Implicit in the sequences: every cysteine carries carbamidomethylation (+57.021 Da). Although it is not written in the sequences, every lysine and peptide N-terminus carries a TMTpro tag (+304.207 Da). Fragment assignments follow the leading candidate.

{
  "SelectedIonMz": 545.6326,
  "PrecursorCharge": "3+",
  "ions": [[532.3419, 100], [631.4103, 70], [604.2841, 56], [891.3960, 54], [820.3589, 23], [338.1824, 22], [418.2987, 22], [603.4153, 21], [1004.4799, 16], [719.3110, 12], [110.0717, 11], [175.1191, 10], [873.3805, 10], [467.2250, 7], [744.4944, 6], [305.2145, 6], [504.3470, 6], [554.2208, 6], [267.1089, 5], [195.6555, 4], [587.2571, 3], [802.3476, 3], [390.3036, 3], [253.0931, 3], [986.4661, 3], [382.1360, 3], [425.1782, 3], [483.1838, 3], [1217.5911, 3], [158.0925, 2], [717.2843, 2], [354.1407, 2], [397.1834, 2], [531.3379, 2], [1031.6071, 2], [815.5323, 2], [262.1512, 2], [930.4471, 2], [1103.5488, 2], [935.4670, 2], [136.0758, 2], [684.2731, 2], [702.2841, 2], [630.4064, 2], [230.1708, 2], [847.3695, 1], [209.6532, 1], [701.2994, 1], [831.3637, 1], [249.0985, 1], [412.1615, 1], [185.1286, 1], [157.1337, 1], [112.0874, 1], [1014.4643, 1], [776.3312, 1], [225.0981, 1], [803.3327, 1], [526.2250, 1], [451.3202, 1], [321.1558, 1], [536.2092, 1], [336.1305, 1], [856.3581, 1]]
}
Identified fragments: [(110.07, "immonium H"), (112.09, "immonium R-NH3"), (136.08, "immonium Y"), (157.13, "internal IA-CO"), (158.09, "y1-NH3"), (175.12, "y1"), (185.13, "internal IA"), (225.10, "internal DH-CO"), (249.10, "internal HE-H2O"), (253.09, "internal DH"), (267.11, "internal HE"), (305.21, "cleaved tag"), (321.16, "y2-NH3"), (336.13, "internal TDH-H2O"), (338.18, "y2"), (354.14, "internal TDH"), (382.14, "internal DHE"), (390.30, "a1"), (418.30, "b1"), (425.18, "internal ATDH"), (467.23, "y3"), (483.18, "internal TDHE"), (504.35, "a2"), (532.34, "b2"), (587.26, "y4-NH3"), (603.42, "a3"), (604.28, "y4"), (631.41, "b3"), (701.30, "y5-H2O"), (702.28, "y5-NH3"), (719.31, "y5"), (744.49, "b4"), (802.35, "y6-H2O"), (803.33, "y6-NH3"), (815.53, "b5"), (820.36, "y6"), (873.38, "y7-H2O"), (891.40, "y7"), (986.47, "y8-H2O"), (1004.48, "y8"), (1031.61, "b7"), (1103.55, "y9"), (1217.59, "y10")]
First choice: LNVIATDHEYR, 99%
Chemical formula: C66[13C]7H116N18[15N]2O22; Calculated mass: 1633.8749 Da; Mass error: +0.7 ppm; Bond coverage: 10 of 10; Protein's organism: Python bivittatus; Neutral mass: 1633.876 Da

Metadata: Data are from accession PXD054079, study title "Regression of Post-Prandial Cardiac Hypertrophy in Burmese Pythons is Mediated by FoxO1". The sample was sourced from Python bivittatus. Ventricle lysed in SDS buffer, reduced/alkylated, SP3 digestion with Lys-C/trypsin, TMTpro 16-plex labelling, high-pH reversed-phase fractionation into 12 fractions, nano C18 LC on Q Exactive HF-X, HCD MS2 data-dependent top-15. Digestion was done with trypsin. Which instrument? Q Exactive HF-X. Fragment peaks have been charge-reduced to 1+ wherever their charge could be determined.